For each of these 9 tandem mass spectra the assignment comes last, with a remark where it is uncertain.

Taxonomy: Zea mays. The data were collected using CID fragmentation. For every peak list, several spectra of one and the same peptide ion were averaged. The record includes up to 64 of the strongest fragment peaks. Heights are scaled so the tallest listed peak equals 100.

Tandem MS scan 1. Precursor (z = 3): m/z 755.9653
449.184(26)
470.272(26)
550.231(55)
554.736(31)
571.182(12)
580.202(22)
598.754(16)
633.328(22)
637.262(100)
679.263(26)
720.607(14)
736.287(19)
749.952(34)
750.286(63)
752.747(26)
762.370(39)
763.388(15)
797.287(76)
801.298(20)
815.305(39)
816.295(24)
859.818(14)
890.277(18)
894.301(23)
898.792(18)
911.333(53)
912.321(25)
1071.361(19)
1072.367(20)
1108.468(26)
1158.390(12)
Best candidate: KPMIYEC(cam)GESC(cam)NC(cam)STNC(cam)R (prob. 99%)
Peak identities: 449.184 is y3, 470.272 is b4, 550.231 is y4, 554.736 is b9(2+), 571.182 is y9-NH3(2+), 633.328 is b5, 637.262 is y5, 749.952 is prec-H2O(3+), 750.286 is prec-NH3(3+), 752.747 is y12(2+), 762.370 is b6, 797.287 is y6, 815.305 is b13(2+), 890.277 is y14-NH3(2+), 894.301 is y7-NH3, 898.792 is y14(2+), 911.333 is y7, 912.321 is y7+i, 1071.361 is y8, 1072.367 is y8+i, 1108.468 is b9, 1158.390 is y9

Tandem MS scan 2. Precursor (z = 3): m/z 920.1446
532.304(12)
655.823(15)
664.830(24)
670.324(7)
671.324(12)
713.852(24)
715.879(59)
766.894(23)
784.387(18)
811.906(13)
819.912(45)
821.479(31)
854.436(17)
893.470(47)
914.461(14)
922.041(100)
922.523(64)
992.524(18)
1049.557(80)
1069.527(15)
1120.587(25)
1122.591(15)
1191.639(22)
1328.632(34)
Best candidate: GVHAGTFLAQSSATPAAAAGVSTTLAC(cam)LK (prob. 90%)
Peak identities: 655.823 is b14-H2O(2+), 664.830 is b14(2+), 670.324 is b7, 715.879 is y15(2+), 784.387 is b17(2+), 819.912 is b18(2+), 854.436 is b9, 893.470 is y8, 914.461 is prec-NH3(3+), 992.524 is y9, 1049.557 is y10, 1069.527 is b11, 1120.587 is y11, 1191.639 is y12, 1328.632 is b14

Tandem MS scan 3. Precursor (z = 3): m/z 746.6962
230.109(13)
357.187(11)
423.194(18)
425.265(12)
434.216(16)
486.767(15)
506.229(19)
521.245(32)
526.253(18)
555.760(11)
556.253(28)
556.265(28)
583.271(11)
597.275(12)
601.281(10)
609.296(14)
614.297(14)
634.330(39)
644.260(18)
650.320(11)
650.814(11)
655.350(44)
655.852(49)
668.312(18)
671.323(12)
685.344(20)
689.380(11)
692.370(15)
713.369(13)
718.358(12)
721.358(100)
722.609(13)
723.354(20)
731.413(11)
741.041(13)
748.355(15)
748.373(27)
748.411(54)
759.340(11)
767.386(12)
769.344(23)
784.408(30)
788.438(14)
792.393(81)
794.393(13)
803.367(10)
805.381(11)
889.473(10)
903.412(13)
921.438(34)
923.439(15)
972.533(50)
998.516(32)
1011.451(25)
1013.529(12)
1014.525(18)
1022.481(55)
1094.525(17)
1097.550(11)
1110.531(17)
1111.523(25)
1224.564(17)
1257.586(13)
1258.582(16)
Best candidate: LDISNAAVTQ(deam)MATEASLSC(cam)VR (prob. 99%)
Peak identities: 434.216 is y3, 521.245 is y4, 526.253 is b5-NH3, 597.275 is b6-NH3, 614.297 is b6, 634.330 is y5, 668.312 is b7-NH3, 685.344 is b7, 721.358 is y6, 767.386 is b8-NH3, 784.408 is b8, 792.393 is y7, 903.412 is y8-H2O, 921.438 is y8, 1022.481 is y9, 1224.564 is y11

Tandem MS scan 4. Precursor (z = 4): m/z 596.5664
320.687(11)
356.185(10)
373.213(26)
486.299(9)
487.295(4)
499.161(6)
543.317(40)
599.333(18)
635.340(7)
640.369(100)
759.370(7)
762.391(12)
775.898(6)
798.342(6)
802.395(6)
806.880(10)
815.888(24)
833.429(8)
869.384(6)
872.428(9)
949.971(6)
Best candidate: KELDLYASLVHC(cam)SNLPGLPTR (prob. 90%)
Peak identities: 320.687 is y6(2+), 356.185 is y3-NH3, 373.213 is y3, 486.299 is y4, 487.295 is y4+i, 499.161 is internal-HC(cam)SN, 543.317 is y5, 599.333 is b5, 635.340 is b11(2+), 640.369 is y6, 762.391 is b6, 775.898 is y14(2+), 806.880 is b14-H2O(2+), 815.888 is b14(2+), 833.429 is b7, 872.428 is b15(2+)

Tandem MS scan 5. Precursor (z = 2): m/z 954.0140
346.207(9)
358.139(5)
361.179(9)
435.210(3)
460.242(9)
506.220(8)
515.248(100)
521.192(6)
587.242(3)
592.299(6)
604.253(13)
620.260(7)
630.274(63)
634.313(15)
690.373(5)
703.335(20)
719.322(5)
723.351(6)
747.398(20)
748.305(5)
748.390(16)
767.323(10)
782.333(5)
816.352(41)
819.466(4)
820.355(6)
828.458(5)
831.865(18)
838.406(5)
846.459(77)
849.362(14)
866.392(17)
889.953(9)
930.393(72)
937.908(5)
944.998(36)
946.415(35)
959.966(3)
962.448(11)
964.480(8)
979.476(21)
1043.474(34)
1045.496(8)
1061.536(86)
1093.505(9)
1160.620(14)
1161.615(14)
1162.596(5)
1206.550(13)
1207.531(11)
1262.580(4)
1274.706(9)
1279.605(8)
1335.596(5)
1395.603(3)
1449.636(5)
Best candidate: KPSASYLVPLQQC(cam)IFR (prob. 90%)
Peak identities: 506.220 is internal-PSASY, 634.313 is b6, 723.351 is y5, 747.398 is b7, 748.390 is b7+i, 828.458 is b8-H2O, 846.459 is b8, 889.953 is y15(2+), 944.998 is prec-H2O(2+), 964.480 is y7, 1061.536 is y8, 1160.620 is y9, 1161.615 is y9+i

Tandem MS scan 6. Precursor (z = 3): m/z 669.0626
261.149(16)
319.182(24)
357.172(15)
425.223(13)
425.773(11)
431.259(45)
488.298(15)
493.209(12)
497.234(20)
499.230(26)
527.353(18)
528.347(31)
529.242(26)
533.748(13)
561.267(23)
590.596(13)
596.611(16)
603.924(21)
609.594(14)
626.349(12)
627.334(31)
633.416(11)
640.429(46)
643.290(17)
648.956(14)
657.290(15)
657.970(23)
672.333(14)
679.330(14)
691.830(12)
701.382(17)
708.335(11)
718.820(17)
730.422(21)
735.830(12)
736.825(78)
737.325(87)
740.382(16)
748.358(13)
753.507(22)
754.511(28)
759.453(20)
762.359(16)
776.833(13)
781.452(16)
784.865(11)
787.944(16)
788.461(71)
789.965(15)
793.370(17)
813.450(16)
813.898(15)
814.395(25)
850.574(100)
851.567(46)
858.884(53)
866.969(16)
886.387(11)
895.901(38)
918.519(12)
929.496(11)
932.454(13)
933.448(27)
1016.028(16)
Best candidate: LGFIPEGVNLDPILPVLAK (prob. 90%)
Peak identities: 425.773 is y8(2+), 431.259 is b4, 527.353 is y5, 640.429 is y6, 730.422 is y14-H2O(2+), 753.507 is y7, 787.944 is y15(2+), 813.450 is b8, 850.574 is y8, 851.567 is y8+i

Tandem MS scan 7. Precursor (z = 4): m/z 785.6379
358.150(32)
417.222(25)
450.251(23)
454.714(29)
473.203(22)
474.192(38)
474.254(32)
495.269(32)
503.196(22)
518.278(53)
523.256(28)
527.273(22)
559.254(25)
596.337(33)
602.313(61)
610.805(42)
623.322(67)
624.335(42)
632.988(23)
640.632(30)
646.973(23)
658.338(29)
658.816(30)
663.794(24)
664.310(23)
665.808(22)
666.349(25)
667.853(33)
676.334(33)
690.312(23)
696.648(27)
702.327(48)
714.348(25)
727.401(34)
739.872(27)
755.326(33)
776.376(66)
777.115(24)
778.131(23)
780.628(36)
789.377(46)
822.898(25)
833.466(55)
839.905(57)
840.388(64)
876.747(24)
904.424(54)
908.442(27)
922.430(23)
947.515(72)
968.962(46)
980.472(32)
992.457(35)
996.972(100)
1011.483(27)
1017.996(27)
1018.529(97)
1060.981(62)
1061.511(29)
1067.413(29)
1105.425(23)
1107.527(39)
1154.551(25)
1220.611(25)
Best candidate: IMIHQPLGGAQ(deam)GQETDLEIQANEMLHHK (prob. 60%); or IMIHQPLGGAQGQ(deam)ETDLEIQANEMLHHK (prob. 30%)
Peak identities, assuming the first: 417.222 is b7(2+), 454.714 is y7(2+), 474.254 is b9(2+), 495.269 is b4, 602.313 is y10-NH3(2+), 610.805 is y10(2+), 623.322 is b5, 624.335 is b5+i, 658.338 is b13-NH3(2+), 776.376 is y6-H2O, 789.377 is y13(2+), 833.466 is b7, 839.905 is y14(2+), 904.424 is y15(2+), 908.442 is y7, 947.515 is b9, 996.972 is y17(2+), 1018.529 is b10, 1061.511 is y18(2+), 1107.527 is y9, 1220.611 is y10

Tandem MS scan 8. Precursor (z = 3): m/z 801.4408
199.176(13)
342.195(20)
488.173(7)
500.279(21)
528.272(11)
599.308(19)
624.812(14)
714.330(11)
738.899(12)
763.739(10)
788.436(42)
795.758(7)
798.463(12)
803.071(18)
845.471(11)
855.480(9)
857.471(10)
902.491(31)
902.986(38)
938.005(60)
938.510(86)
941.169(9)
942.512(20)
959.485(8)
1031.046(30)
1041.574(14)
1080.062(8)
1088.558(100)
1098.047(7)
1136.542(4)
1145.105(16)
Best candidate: ILDWADIVNAHIVSGPGIVDGLK (prob. 99%)
Peak identities: 199.176 is a2, 342.195 is b3, 488.173 is internal-DWAD, 500.279 is a4, 528.272 is b4, 599.308 is b5, 624.812 is b11(2+), 714.330 is b6, 738.899 is y15(2+), 763.739 is y22(3+), 788.436 is y16(2+), 795.758 is prec-NH3(3+), 798.463 is y8, 855.480 is y9, 902.491 is y18(2+), 902.986 is y18(2+)+i, 938.005 is y19(2+), 938.510 is y19(2+)+i, 942.512 is y10, 1031.046 is y20(2+), 1041.574 is y11, 1088.558 is y21(2+), 1145.105 is y22(2+)

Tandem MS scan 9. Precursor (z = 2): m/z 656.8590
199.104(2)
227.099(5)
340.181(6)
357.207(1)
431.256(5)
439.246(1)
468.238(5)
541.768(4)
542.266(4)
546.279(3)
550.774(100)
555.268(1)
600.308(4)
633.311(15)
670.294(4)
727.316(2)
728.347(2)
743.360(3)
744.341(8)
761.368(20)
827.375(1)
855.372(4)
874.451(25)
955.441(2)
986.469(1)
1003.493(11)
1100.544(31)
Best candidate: IVPEIQSDGQVK (prob. 99%)
Peak identities: 199.104 is internal-PE-CO, 227.099 is internal-PE, 340.181 is internal-PEI, 357.207 is y3-NH3, 431.256 is y4, 439.246 is b4, 468.238 is internal-PEIQ, 541.768 is y10-H2O(2+), 542.266 is y10-NH3(2+), 546.279 is y5, 550.774 is y10(2+), 555.268 is internal-PEIQS, 600.308 is y11(2+), 633.311 is y6, 670.294 is internal-PEIQSD, 743.360 is y7-H2O, 744.341 is y7-NH3, 761.368 is y7, 874.451 is y8, 986.469 is y9-NH3, 1003.493 is y9, 1100.544 is y10